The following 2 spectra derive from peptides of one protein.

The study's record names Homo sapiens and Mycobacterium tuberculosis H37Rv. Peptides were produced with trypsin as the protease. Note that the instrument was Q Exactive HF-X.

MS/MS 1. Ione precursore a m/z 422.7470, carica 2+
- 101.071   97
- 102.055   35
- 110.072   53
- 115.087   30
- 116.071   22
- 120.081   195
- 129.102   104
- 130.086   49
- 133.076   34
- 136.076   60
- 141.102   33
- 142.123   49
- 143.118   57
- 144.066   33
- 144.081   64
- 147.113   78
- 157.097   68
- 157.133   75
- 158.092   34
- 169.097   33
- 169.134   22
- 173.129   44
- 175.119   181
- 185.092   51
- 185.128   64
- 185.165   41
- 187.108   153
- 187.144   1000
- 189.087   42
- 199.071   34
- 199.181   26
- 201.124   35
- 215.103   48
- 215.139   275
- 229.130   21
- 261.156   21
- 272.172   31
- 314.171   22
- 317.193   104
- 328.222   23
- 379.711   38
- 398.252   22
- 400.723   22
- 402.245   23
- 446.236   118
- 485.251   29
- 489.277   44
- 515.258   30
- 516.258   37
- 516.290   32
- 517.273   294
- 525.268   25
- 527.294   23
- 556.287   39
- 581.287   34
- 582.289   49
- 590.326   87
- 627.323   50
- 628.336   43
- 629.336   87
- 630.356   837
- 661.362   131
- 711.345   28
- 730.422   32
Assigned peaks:
175.119 y1
317.193 y3
446.236 y4
517.273 y5
630.356 y6
215.139 b2
328.222 b3
158.092 y1-17
229.130 y2-17
187.144 a2
157.133 int. LA-28
185.128 int. LA
314.171 int. LAE
102.055 immonium E
Shortlist: {"TILAEAAR": 0.99}

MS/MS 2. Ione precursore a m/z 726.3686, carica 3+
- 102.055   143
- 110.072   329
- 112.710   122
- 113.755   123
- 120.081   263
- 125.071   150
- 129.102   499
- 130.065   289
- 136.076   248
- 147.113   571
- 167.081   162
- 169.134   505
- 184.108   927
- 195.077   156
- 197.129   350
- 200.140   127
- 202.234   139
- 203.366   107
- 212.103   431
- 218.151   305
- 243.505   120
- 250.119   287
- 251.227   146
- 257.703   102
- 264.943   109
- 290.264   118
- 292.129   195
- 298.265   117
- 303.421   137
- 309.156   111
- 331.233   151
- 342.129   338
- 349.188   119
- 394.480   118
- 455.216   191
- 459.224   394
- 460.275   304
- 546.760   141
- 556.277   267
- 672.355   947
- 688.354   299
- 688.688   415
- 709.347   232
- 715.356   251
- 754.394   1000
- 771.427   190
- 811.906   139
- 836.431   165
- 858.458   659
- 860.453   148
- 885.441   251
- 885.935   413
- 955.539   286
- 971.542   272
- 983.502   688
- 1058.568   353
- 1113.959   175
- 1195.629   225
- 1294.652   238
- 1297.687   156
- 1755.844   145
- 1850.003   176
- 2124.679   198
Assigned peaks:
147.113 y1
218.151 y2
331.233 y3
460.275 y4
672.355 y6
771.427 y7
858.458 y8
971.542 y9
1058.568 y10
1195.629 y11
754.394 y14^2
811.906 y15^2
885.441 y16^2
983.502 y18^2
688.354 y19^3
212.103 b2
309.156 b3
129.102 y1-18
200.140 y2-18
195.077 b2-17
292.129 b3-17
184.108 a2
169.134 int. PV-28
197.129 int. PV
342.129 int. PDE
455.216 int. PDEL
459.224 int. PVFD
556.277 int. PPVFD
102.055 immonium E
110.072 immonium H
120.081 immonium F
688.688 y19^3 13C
885.935 y16^2 13C
Shortlist: {"NPPVFDPNTHSISVPDELAK": 0.99}

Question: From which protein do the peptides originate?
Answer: Broad-specificity linear acyl-CoA dehydrogenase FadE5 (fadE15, O53158, Mycobacterium tuberculosis).

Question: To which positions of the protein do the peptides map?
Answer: TILAEAAR (40-47), NPPVFDPNTHSISVPDELAK (63-82).

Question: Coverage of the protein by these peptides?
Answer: The protein has 609 residues and they cover 28 of them (5%).